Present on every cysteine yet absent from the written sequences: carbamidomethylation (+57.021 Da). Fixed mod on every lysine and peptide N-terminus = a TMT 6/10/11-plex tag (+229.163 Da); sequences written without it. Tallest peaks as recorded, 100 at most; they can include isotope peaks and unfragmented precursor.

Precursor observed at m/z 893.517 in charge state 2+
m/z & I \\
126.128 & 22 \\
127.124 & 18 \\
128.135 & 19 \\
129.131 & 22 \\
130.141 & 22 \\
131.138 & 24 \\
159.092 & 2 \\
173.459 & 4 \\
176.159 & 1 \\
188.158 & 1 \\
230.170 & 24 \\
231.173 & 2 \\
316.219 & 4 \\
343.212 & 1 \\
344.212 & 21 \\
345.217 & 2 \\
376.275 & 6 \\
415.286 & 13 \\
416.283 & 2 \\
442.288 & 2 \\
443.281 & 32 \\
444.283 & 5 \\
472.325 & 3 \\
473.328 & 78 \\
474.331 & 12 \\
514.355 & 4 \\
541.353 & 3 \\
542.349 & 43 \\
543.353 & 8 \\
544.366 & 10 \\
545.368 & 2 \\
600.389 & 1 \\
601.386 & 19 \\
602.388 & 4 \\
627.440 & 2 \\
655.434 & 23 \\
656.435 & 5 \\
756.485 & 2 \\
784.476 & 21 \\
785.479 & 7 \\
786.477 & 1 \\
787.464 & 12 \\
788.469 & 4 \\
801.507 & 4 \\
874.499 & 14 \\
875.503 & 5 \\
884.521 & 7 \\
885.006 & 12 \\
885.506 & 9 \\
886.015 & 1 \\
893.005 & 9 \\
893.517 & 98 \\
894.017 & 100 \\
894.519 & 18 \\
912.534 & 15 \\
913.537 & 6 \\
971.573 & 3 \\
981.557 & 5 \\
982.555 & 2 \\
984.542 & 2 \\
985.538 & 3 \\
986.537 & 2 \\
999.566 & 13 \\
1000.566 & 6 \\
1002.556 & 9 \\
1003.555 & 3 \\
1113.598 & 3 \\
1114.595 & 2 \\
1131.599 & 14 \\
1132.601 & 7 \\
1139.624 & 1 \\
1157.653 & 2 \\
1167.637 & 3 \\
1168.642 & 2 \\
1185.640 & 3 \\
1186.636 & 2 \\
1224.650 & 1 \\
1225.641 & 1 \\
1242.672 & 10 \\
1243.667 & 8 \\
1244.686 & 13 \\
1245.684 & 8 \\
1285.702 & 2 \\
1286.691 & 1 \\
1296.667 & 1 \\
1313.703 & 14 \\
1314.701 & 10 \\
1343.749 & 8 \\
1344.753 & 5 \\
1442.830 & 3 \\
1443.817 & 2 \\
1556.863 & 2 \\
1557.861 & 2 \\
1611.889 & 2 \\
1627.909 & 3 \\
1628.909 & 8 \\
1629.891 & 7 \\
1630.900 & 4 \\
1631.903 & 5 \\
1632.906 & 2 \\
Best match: NVVIEQSWGAPK, 0.99
PTMs: only the fixed ones
Chemical formula: C76[13C]8H134N18[15N]2O22
Calculated monoisotopic mass: 1785.0191 Da
Backbone bonds with an ion: 11 of 11
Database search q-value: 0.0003
Residues whose order the peaks leave open: none
Assignments: 126.128: reporter ion, 127.124: reporter ion, 128.135: reporter ion, 129.131: reporter ion, 130.141: reporter ion, 131.138: reporter ion, 159.092: imm(W), 230.170: intact tag, 231.173: intact tag 13C, 316.219: a1, 344.212: b1, 345.217: b1 13C, 376.275: y1, 415.286: a2, 443.281: b2, 444.283: b2 13C, 473.328: y2, 474.331: y2 13C, 514.355: a3, 542.349: b3, 543.353: b3 13C, 544.366: y3, 545.368: y3 13C, 601.386: y4, 602.388: y4 13C, 627.440: a4, 655.434: b4, 656.435: b4 13C, 756.485: a5, 784.476: b5, 785.479: b5 13C, 786.477: b5 13C2, 787.464: y5, 788.469: y5 13C, 874.499: y6, 875.503: y6 13C, 885.006: precursor-NH3^2, 885.506: precursor-NH3^2 13C, 886.015: precursor-NH3^2 13C2, 893.517: precursor^2, 894.017: precursor^2 13C, 894.519: precursor^2 13C2, 912.534: b6, 913.537: b6 13C, 971.573: a7, 981.557: b7-H2O, 982.555: b7-H2O 13C, 984.542: y7-H2O, 985.538: y7-NH3, 986.537: y7-NH3 13C, 999.566: b7, 1000.566: b7 13C, 1002.556: y7, 1003.555: y7 13C, 1131.599: y8, 1132.601: y8 13C, 1157.653: a8, 1167.637: b8-H2O, 1168.642: b8-H2O 13C, 1185.640: b8, 1186.636: b8 13C, 1224.650: b9-H2O, 1225.641: b9-NH3, 1242.672: b9, 1243.667: b9 13C, 1244.686: y9, 1245.684: y9 13C, 1285.702: a10, 1296.667: b10-NH3, 1313.703: b10, 1314.701: b10 13C, 1343.749: y10, 1344.753: y10 13C, 1442.830: y11

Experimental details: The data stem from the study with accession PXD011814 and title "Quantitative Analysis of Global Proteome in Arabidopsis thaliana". This one is from Arabidopsis thaliana. Experimental condition: material: seedling. Cleavage enzyme: trypsin. Run on Q Exactive, fragmented with HCD.